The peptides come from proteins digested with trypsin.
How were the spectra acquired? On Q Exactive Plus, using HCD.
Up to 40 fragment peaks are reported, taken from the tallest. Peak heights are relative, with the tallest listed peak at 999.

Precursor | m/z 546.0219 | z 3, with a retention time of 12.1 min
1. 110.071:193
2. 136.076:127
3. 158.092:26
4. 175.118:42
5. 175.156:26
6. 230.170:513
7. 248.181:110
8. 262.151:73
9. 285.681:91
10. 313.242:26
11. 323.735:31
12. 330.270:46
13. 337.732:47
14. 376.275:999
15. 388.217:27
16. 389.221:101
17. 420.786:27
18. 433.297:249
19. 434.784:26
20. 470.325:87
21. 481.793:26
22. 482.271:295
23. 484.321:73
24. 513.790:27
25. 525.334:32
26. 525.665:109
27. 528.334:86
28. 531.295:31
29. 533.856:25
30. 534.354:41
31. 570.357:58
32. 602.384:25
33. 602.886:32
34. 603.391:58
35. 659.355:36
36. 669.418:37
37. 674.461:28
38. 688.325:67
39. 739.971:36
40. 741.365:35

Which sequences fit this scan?
[TMT6plex]-K[TMT6plex]SPPVVHGK[TMT6plex]
Confidence: 99%

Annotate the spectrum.
376.275 y1, 433.297 y2, 570.357 y3, 285.681 y3^2+, 669.418 y4, 674.461 b2, 337.732 b2^2+, 434.784 b4^2+, 484.321 b5^2+, 533.856 b6^2+, 602.384 b7^2+, 525.334 b6-NH3^2+, 110.071 immonium H, 230.170 whole tag, 602.886 b7^2+ iso1